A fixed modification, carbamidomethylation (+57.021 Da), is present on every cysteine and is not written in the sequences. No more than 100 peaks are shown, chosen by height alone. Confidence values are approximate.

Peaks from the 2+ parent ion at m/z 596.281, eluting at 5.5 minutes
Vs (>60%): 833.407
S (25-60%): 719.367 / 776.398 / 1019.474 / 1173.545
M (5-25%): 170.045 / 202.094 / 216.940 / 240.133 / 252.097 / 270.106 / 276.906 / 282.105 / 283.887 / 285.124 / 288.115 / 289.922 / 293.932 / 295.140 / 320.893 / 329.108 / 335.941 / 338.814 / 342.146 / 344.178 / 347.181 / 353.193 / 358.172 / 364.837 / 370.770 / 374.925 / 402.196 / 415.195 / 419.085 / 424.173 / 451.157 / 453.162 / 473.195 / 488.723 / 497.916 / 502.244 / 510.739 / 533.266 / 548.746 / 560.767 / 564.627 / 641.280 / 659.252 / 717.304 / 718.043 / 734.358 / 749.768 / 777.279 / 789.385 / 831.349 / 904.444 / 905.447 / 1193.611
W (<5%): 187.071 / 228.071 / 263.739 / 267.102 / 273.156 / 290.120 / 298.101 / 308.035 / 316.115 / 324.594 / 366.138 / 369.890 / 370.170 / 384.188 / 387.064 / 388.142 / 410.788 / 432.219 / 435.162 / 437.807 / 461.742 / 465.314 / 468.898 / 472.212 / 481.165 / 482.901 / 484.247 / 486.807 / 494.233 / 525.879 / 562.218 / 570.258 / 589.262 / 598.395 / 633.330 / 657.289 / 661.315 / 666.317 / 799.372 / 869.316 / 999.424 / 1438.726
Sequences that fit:
  ATDAGGSVTGAER, 0.99
Mods: none | Chemical formula: C46H78N16O21 | Calculated monoisotopic mass: 1190.5527 Da | Intensity explained: 37% | Bond coverage: 7 of 12 | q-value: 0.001 | Protein match: Uncharacterized protein (VNG_1934H, Q9HNV1) | Protein positions: 180-192 | Protein's organism: Halobacterium salinarum | Neutral mass: 1190.547 Da | Order not fixed by the main ion series: S7-V8, G10-R13
Matched peaks: 187.071 DA internal, 270.106 b3-H2O, 288.115 b3, 358.172 y3-NH3, 415.195 y4-NH3, 432.219 y4, 473.195 b6, 533.266 y5, 560.767 y12++, 641.280 b8-H2O, 719.367 y7, 833.407 y9, 904.444 y10, 905.447 y10 iso1, 999.424 b12-H2O, 1019.474 y11

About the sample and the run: Taxon: Halobacterium salinarum NRC-1. Conditions of this sample: strain: NRC-1; material: cell envelope extract; extract: cell envelope proteins, tryptic digest. Proteolytic enzyme: trypsin. Data were collected on maXis.